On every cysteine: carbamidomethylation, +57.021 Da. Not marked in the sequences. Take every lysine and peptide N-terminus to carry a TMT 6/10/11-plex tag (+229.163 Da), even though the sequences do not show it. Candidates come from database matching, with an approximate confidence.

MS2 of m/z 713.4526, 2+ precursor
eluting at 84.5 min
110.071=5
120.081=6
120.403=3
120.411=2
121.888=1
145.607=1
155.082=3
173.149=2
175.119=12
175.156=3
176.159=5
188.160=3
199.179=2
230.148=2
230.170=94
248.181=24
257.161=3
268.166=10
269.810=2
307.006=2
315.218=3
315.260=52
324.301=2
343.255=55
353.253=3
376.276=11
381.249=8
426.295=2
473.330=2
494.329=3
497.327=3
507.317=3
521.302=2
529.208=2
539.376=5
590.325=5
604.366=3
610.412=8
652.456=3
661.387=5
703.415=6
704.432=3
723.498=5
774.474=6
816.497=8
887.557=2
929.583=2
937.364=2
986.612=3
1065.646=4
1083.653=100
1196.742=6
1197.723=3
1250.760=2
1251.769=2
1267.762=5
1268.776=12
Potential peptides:
1. IPGIIISASAVR [99%]
Modified residues: only the fixed ones | Chemical formula: C62[13C]4H117N16[15N]O17 | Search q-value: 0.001 | Taxon: Mus musculus | Precursor neutral mass: 1424.891 Da
Labelled peaks:
mz,ion
1083.653,y(11)
230.170,tag ion
343.255,b(1)
315.260,a(1)
175.119,y(1)
268.166,internal PGI
816.497,y(8)
381.249,internal PGII
610.412,b(4)
703.415,y(7)
723.498,b(5)
590.325,y(6)
1065.646,y(11)-H2O
155.082,internal PG
986.612,y(10)
257.161,y(2)-NH3
497.327,b(3)
1251.769,b(11)
929.583,y(9)

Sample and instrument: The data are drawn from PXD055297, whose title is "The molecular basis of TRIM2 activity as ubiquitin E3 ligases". Species in the dataset: Homo sapiens and Mus musculus. Digestion protease: trypsin. The method of fragmentation was HCD.